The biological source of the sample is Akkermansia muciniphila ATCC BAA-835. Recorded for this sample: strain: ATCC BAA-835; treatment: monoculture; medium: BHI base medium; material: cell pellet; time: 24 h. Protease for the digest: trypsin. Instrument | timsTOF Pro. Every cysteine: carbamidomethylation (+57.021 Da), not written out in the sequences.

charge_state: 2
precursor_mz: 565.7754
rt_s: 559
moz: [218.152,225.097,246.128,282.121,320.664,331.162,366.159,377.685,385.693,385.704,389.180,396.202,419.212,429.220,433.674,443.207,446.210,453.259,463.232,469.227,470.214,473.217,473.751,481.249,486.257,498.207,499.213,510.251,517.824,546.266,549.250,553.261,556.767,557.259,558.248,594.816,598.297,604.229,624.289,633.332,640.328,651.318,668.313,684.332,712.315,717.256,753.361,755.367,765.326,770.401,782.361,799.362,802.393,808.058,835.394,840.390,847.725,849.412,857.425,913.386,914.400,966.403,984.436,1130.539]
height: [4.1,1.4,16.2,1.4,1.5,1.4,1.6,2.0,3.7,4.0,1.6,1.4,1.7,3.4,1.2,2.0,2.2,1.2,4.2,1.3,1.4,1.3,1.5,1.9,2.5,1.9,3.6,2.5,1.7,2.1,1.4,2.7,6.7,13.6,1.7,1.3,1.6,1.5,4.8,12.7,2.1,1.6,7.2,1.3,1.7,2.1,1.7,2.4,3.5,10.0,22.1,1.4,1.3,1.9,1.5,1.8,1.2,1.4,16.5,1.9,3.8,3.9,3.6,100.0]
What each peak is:
m/z 218.152: y2
m/z 463.232: y4
m/z 633.332: y6
m/z 770.401: y7
m/z 385.704: y7(2+)
m/z 857.425: y8
m/z 429.220: y8(2+)
m/z 498.207: b4
m/z 668.313: b6
m/z 782.361: b7
m/z 913.386: b8
m/z 984.436: b9
m/z 446.210: y4-NH3
m/z 753.361: y7-NH3
m/z 840.390: y8-NH3
m/z 765.326: b7-NH3
m/z 246.128: a2
m/z 470.214: a4
m/z 556.767: precursor-H2O(2+)
m/z 557.259: precursor-NH3(2+)
m/z 1130.539: precursor
m/z 225.097: internal SH
m/z 282.121: internal SHG
First choice: CISHGINMAK
Match confidence: secure
Precursor error: -0.9 ppm | Cleavages seen: 7 of 9 | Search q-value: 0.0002 | Source protein: Pyruvate flavodoxin/ferredoxin oxidoreductase domain protein (Amuc_0799, B2UQ98) | Position in protein: 1089-1098 | Neutral mass: 1129.536 Da | Residues the ladder does not order: C1-I2, G5-I6